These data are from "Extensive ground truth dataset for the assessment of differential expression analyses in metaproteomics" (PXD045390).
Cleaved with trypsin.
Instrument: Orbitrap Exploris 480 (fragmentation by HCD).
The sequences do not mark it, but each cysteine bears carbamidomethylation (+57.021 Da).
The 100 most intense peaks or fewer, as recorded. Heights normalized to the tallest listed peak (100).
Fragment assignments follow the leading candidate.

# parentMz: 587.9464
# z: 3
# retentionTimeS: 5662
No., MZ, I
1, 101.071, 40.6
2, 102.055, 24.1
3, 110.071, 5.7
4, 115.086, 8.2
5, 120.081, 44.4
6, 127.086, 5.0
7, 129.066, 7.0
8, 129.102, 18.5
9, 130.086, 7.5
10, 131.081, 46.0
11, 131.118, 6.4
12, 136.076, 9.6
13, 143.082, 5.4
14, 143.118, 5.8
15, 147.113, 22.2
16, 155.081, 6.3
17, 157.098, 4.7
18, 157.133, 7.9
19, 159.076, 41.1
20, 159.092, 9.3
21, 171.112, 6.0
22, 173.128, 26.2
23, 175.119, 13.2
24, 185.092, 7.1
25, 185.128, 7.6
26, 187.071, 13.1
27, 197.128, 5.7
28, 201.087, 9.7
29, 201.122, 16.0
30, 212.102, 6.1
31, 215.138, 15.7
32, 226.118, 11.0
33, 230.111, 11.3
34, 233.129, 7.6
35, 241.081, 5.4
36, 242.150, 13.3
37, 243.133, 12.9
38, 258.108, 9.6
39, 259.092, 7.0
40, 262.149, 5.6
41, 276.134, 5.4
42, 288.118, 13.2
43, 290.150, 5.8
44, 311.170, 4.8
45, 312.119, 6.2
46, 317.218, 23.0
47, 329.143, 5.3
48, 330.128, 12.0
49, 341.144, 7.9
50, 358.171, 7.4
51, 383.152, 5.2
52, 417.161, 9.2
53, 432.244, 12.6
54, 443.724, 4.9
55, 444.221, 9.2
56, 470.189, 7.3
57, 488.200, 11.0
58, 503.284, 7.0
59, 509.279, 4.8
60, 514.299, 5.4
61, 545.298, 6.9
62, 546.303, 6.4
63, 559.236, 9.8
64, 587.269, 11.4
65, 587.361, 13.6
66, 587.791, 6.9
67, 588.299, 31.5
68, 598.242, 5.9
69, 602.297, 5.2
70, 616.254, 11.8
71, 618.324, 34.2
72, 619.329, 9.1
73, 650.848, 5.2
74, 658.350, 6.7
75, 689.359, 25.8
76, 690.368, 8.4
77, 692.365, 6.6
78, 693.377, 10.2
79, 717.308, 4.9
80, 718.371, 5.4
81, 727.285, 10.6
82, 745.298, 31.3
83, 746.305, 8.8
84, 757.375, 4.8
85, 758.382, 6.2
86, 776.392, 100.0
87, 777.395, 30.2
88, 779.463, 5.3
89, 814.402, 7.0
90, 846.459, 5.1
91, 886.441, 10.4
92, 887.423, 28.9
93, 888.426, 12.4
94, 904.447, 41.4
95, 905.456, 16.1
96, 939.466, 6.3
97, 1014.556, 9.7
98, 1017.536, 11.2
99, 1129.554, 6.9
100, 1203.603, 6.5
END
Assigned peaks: 147.113 y1, 317.218 y3, 432.244 y4, 618.324 y5, 689.359 y6, 776.392 y7, 904.447 y8, 1017.536 y9, 1203.603 y11, 602.297 y11^2+, 159.076 b2, 288.118 b3, 417.161 b4, 488.200 b5, 559.236 b6, 616.254 b7, 745.298 b8, 129.102 y1-H2O, 130.086 y1-NH3, 758.382 y7-H2O, 886.441 y8-H2O, 887.423 y8-NH3, 443.724 y8-H2O^2+, 444.221 y8-NH3^2+, 1129.554 y10-NH3, 470.189 b5-H2O, 598.242 b7-H2O, 727.285 b8-H2O, 131.081 a2, 717.308 a8, 115.086 internal AA-CO, 129.066 internal AG, 143.082 internal AA, 143.118 internal GI-CO, 171.112 internal GI, 187.071 internal GE, 201.087 internal AE, 215.138 internal EI-CO, 241.081 internal EE-H2O, 242.150 internal IQ, 243.133 internal EI, 258.108 internal AGE, 259.092 internal EE, 312.119 internal AEE-H2O, 329.143 internal EAAG, 330.128 internal AEE, 101.071 Imm-Q, 102.055 Imm-E, 159.092 Imm-W, 619.329 y5 M+1, 690.368 y6 M+1, 746.305 b8 M+1, 777.395 y7 M+1, 888.426 y8-NH3 M+1, 905.456 y8 M+1
Plausible peptides:
#1 SAEEAAGEIQSAWDGIK	firm
Calculated monoisotopic mass: 1760.8217 Da
Error: -2.5 ppm
Share of listed intensity explained: 68%
Observed mass: 1760.817 Da
Order not shown by the fragments: S1-A2, G15-I16